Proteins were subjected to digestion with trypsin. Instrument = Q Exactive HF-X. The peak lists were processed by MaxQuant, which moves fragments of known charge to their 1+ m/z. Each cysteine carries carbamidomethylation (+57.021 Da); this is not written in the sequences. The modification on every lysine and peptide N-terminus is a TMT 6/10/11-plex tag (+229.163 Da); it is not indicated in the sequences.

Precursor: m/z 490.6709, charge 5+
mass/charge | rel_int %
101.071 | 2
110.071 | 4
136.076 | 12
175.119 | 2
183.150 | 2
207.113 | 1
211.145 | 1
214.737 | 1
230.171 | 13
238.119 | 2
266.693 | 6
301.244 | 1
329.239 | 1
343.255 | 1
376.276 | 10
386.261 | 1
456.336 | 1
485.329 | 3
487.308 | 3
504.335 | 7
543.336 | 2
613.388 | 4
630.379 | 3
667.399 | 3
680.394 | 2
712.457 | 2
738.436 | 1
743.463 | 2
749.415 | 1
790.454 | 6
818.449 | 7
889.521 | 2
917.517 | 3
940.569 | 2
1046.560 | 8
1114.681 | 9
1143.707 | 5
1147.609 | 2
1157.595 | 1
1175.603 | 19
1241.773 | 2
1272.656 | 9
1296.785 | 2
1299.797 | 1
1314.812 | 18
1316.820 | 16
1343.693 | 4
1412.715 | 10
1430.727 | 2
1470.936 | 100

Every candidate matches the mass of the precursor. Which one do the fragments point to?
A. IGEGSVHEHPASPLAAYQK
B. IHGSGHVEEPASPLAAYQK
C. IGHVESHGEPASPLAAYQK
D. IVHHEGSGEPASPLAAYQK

B, which is IHGSGHVEEPASPLAAYQK.

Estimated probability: 0.99
Assigned peaks: 376.276 (y1), 504.335 (y2), 667.399 (y3), 738.436 (y4), 343.255 (b1), 818.449 (b6), 917.517 (b7), 1046.560 (b8), 1175.603 (b9), 1272.656 (b10), 1343.693 (b11), 1430.727 (b12), 487.308 (y2-NH3), 1157.595 (b9-H2O), 1412.715 (b12-H2O), 790.454 (a6), 889.521 (a7), 1147.609 (a9), 101.071 (Imm-Q), 110.071 (Imm-H), 136.076 (Imm-Y), 230.171 (cleaved tag)